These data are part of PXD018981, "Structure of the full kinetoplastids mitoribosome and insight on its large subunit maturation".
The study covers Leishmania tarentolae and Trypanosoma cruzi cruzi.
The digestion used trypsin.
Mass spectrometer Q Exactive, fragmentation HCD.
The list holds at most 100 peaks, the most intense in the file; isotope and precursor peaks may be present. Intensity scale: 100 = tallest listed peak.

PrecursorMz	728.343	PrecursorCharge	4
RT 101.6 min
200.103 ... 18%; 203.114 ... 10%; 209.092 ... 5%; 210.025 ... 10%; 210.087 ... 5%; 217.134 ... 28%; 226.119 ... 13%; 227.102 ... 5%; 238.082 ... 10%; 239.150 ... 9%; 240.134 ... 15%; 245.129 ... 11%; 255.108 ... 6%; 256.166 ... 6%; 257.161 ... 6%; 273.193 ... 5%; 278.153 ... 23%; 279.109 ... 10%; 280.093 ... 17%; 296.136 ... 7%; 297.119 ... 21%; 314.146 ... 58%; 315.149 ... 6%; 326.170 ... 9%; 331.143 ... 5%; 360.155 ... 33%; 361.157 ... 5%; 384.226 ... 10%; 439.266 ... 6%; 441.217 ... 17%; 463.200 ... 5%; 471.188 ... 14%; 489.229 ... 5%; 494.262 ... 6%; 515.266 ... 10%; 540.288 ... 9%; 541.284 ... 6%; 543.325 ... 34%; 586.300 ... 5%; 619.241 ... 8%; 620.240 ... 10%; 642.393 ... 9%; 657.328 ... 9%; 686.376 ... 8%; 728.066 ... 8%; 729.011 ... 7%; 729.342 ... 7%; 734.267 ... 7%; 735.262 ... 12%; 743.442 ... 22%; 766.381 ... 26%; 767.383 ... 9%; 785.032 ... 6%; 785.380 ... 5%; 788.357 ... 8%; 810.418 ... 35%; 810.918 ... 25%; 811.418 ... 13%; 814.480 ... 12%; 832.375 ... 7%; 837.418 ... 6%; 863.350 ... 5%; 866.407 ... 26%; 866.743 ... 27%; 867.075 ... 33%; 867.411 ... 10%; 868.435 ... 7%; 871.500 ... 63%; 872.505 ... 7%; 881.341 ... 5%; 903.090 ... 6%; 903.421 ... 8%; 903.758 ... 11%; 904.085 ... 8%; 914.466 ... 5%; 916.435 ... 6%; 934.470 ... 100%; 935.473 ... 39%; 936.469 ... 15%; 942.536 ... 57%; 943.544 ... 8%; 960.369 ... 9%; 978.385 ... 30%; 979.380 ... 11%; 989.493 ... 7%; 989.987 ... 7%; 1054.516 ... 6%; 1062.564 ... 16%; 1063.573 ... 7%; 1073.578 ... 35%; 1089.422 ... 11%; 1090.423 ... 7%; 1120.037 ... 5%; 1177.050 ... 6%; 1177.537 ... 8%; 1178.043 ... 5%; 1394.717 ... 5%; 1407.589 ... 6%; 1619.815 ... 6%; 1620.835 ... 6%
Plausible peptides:
* NAQPFDMEDKDPQGFQKPAPEVYMK, almost certain
Formula: C129H192N32O41S2
Calculated mass: 2909.3364 Da
Matched intensity: 48%
Bond coverage: 12 of 24
Source protein: Mitochondrial ribosomal protein S18 (LtaPh_3623400, A0A640KWC9)
Residues: 104-128
Precursor neutral mass: 2909.343 Da
Fragment annotation: 934.470 (y8), 314.146 (b3), 935.473 (y8 isotope), 810.418 (y14^2), 867.075 (y22^3 2nd isotope), 360.155 (PFD internal), 866.743 (y22^3 isotope), 766.381 (y6), 866.407 (y22^3), 810.918 (y14^2 isotope), 278.153 (y2), 297.119 (b3-17), 441.217 (y3), 1062.564 (y9), 936.469 (y8 2nd isotope), 811.418 (y14^2 2nd isotope), 735.262 (PFDMED internal), 620.240 (PFDME internal), 867.411 (y22^3 3rd isotope), 657.328 (PAPEVY internal), 540.288 (y4), 767.383 (y6 isotope), 326.170 (PEV internal), 1177.537 (b21-17^2), 1063.573 (y9 isotope), 296.136 (b3-18), 989.493 (y17^2), 989.987 (y17^2 isotope), 837.418 (y7), 1619.815 (y14), 1177.050 (y20^2), 315.149 (b3 isotope), 785.032 (y20^3), 494.262 (PAPEV internal), 361.157 (PFD internal isotope), 1178.043 (b21-17^2 isotope), 1394.717 (y12)